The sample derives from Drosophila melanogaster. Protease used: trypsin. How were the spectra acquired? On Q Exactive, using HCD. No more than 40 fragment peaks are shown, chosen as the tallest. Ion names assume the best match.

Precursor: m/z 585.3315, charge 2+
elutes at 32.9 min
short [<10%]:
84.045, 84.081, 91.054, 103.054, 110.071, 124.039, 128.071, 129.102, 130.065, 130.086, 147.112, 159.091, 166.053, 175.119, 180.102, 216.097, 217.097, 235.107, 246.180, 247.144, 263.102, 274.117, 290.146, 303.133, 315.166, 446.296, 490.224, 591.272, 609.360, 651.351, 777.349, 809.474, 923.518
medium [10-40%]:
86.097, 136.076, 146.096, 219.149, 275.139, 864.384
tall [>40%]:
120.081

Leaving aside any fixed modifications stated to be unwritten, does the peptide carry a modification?
No, none to report.

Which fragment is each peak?
imm K-NH3 = 84.08 | imm L/I = 86.10 | imm F = 120.08 | y1-H2O = 129.10 | y1-NH3 = 130.09 | imm Y = 136.08 | y1 = 147.11 | internal-NT = 216.10 | a2 = 219.15 | y2 = 246.18 | b2 = 247.14 | internal-VNT = 315.17 | y4 = 446.30 | y5 = 609.36 | y7 = 809.47 | y8 = 923.52

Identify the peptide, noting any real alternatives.
#1 FVNTVYSLVK (near certain)